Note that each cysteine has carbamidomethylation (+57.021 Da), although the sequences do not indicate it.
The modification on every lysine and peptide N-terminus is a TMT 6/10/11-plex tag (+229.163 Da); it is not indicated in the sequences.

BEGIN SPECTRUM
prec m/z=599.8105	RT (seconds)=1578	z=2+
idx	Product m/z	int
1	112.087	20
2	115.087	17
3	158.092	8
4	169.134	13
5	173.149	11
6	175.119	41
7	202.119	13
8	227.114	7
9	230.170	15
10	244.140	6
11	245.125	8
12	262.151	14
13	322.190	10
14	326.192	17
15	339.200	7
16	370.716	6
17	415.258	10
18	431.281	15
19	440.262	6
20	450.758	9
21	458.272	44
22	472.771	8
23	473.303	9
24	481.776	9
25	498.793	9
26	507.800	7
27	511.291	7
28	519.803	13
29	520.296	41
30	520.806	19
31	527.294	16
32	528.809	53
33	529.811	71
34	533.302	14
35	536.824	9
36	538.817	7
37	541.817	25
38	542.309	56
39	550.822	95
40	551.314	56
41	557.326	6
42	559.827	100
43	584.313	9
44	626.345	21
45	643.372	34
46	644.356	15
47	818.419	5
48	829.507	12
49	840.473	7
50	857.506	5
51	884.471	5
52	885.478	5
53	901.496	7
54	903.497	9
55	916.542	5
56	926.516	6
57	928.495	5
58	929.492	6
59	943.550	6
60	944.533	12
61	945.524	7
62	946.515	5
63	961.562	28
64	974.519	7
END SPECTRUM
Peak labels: y1 175.119, y2 262.151, y4 458.272, b2 473.303, y1-NH3 158.092, y2-H2O 244.140, y2-NH3 245.125, y4-H2O 440.262, y5-H3PO4 527.294, b3-NH3 557.326, b4-H3PO4 643.372, b4-H3PO4++ 322.190, b5-H3PO4++ 370.716, b7-H3PO4 926.516, p-H3PO4++ 550.822, immonium R-NH3 112.087, tag ion 230.170
Likeliest peptide: SRTS(ph)PVSR - 99%
Modifications: phosphorylation on S4; Elemental formula: C43[13C]4H85N15[15N]O18P; Theoretical neutral mass: 1197.6070 Da; Share of listed intensity explained: 30%; Observed mass: 1197.606 Da; Stretches of unproven order: S1-R2, T3-S4, P5-V6

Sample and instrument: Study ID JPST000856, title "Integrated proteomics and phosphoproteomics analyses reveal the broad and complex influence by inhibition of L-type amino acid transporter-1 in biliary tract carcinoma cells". The specimen is from Homo sapiens. Recorded for this sample: strain: KKU-055; material: biliary tract cancer cells; extract: IMAC phosphopeptide enrichment. Proteolysis: trypsin. Acquired on Q Exactive.